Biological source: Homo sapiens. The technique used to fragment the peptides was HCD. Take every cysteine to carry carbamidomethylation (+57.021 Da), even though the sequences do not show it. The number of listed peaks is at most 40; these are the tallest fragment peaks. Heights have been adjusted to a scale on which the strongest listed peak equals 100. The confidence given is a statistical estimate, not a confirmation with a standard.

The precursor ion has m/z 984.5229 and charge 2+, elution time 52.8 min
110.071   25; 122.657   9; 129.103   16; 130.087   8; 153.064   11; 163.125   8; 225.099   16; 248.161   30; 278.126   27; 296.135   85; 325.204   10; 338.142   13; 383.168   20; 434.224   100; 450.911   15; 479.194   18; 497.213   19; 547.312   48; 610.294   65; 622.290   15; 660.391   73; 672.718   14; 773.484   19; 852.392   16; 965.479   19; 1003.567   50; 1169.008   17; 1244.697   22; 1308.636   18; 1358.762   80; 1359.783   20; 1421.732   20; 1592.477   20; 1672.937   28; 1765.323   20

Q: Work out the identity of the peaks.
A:
110.071  immonium H
129.103  y1-H2O+
130.087  y1-NH3+
225.099  HS internal
248.161  y2+
278.126  b3-H2O+
296.135  b3+
383.168  b4+
434.224  y4+
479.194  b5-H2O+
497.213  b5+
547.312  y5+
610.294  b6+
660.391  y6+
773.484  y7+
852.392  b8+
965.479  b9+
1003.567  y9+
1244.697  y11+
1308.636  b12+
1358.762  y12+
1421.732  b13+
1672.937  y15+

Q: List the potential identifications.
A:
#1 SAHSNINQITEIILGETK, 0.99

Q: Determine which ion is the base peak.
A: Peak at m/z 434.224, assigned y4+: the last 4 residues (GETK), charge 1+.